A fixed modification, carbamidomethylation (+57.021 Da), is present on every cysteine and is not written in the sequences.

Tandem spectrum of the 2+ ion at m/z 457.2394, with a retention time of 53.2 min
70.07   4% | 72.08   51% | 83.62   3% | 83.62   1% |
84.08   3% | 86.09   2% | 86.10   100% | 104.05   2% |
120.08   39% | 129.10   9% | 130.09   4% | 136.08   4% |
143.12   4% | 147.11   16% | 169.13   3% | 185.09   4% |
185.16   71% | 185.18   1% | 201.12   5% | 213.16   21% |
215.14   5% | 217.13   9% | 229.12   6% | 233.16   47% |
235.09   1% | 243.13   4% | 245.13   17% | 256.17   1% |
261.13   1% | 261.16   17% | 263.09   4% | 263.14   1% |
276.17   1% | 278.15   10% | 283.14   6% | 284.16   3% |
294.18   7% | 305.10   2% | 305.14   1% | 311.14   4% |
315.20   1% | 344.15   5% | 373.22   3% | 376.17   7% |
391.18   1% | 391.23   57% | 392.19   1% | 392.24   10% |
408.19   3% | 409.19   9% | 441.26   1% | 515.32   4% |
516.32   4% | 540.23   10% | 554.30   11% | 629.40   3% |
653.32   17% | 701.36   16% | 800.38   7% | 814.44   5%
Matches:
1. LFIMMMK 99%
Molecular formula: C42H72N8O8S3
Calculated mass: 912.4635 Da
Error: +0.8 ppm
Backbone bonds with an ion: 6 of 6
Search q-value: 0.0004
Protein: Proline dehydrogenase (PSYICH_LOCUS14308, A0A9P0D8L2)
Location: 117-123
Assigned peaks: [(147.11, "y1"), (278.15, "y2"), (409.19, "y3"), (540.23, "y4"), (653.32, "y5"), (800.38, "y6"), (261.16, "b2"), (129.10, "y1-H2O"), (130.09, "y1-NH3"), (261.13, "y2-NH3"), (392.19, "y6-NH3^2+"), (233.16, "a2"), (235.09, "int. MM-CO"), (245.13, "int. IM"), (263.09, "int. MM"), (376.17, "int. IMM"), (84.08, "immonium K-NH3"), (86.10, "immonium L/I"), (104.05, "immonium M"), (120.08, "immonium F")]
Likely also present: VLFYPFK (2+), giving b2 213.16, y2 294.18, y3 391.23, y4 554.30, y5 701.36, y6 814.44

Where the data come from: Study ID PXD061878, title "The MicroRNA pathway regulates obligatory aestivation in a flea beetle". Source organism: Psylliodes chrysocephalus. Recorded for this sample: material: whole body, adult females (pool of 4). Proteins were digested with trypsin. Spectra were recorded on Q Exactive using HCD fragmentation.